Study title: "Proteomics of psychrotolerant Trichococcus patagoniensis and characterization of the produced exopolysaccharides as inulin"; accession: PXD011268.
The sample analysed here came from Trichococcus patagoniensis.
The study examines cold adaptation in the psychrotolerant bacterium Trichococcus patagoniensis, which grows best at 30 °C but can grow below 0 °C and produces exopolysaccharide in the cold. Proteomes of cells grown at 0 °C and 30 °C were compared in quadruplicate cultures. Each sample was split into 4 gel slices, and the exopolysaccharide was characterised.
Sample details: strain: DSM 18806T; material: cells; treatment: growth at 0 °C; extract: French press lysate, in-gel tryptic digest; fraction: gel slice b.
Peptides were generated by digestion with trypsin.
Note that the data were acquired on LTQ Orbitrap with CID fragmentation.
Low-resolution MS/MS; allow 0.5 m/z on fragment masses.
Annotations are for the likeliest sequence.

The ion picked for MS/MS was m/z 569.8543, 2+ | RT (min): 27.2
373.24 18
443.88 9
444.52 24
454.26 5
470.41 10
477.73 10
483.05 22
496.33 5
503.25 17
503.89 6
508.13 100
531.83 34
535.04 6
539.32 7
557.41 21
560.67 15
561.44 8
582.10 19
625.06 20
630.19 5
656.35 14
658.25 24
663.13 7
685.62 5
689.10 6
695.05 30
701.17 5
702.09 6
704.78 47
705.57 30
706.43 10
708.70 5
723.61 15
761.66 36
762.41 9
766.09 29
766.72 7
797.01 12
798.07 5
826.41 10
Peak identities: 373.24 is y3 | 443.88 is y4 | 557.41 is y5 | 656.35 is y6 | 826.41 is y8 | 477.73 is y9++ | 483.05 is b5 | 582.10 is b6 | 560.67 is parent-H2O++
First choice: AIQGIVIAPTR
Conf.: 99%
Other candidates: n/a
Matched intensity: 21%
Bond coverage: 6 of 10
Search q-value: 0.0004
Source protein: DEAD-box ATP-dependent RNA helicase CshA (cshA, A0A2T5IF61)
Taxon: Trichococcus patagoniensis